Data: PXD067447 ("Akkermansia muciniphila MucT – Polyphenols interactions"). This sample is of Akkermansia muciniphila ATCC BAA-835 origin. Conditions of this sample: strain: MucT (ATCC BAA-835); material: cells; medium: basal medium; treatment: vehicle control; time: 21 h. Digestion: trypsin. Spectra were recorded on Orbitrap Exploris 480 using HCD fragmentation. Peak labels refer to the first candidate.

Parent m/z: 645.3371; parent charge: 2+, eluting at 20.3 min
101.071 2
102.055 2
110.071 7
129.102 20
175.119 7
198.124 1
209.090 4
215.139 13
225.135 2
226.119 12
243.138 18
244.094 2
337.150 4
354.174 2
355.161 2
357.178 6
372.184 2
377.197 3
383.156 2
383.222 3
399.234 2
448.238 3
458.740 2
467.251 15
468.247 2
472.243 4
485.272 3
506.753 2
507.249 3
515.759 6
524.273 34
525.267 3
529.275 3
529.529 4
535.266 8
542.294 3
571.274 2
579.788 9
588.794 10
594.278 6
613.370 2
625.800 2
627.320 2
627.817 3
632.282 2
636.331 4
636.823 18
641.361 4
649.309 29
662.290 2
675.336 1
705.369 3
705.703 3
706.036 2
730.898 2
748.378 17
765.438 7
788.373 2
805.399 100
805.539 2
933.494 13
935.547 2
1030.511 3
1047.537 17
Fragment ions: y1 +R at 175.12, y3 +AM at 377.20, y4 +A at 448.24, y5 +S at 535.27, y6 +N at 649.31, y7 +V at 748.38, y8 +G at 805.40, y9 +K at 933.49, y9++ at 467.25, y10 +N at 1047.54, y10++ at 524.27, y11++ +E at 588.79, b3 +LEN at 357.18, b4 +K at 485.27, b5 +G at 542.29, b6 +V at 641.36, y6-NH3 at 632.28, y8-NH3 at 788.37, y9-NH3++ at 458.74, y10-NH3 at 1030.51, y10-NH3++ at 515.76, y11-H2O++ at 579.79, b4-NH3 at 468.25, b5-NH3 at 525.27, a2 at 215.14, a6 at 613.37, prec-H2O++ at 636.33, prec-NH3++ at 636.82, int EN at 244.09, int NKGV at 399.23, Imm-E at 102.06
Candidate: LENKGVNSAAMR
Reliability: 99%
Molecular formula: C52H92N18O18S | Explained intensity: 72% | Bond coverage: 10 of 11 | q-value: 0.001 | Protein's organism: Akkermansia muciniphila | Cleavage: one end was not made by the enzyme